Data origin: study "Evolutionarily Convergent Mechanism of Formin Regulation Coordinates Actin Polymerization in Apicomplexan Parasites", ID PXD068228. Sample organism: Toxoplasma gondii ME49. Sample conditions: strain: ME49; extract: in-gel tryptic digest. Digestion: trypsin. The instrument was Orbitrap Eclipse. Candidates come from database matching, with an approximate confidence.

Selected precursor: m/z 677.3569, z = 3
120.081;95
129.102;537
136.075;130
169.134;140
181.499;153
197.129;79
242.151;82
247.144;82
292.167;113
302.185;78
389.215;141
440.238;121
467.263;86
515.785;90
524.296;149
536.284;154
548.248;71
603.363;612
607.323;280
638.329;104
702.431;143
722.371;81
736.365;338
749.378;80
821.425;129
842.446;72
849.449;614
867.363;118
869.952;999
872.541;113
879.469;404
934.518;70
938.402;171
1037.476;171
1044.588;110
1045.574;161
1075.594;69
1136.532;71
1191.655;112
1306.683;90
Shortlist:
  YKPPTHDFGDAVVPFIAR (confidence 99%)
Matched intensity: 39% | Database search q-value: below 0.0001 | Organism: Toxoplasma gondii | Order taken from the database: Y1-K2, P4-T5, G9-D10, A11-V12, P14-R18
Interpreted peaks:
  120.081 imm(F)
  136.075 imm(Y)
  292.167 b2+
  302.185 y5++
  548.248 int PPTHD
  603.363 y5+
  702.431 y6+
  722.371 y13++
  821.425 y15++
  869.952 y16++
  872.541 y8+
  1044.588 y10+
  1191.655 y11+
  1306.683 y12+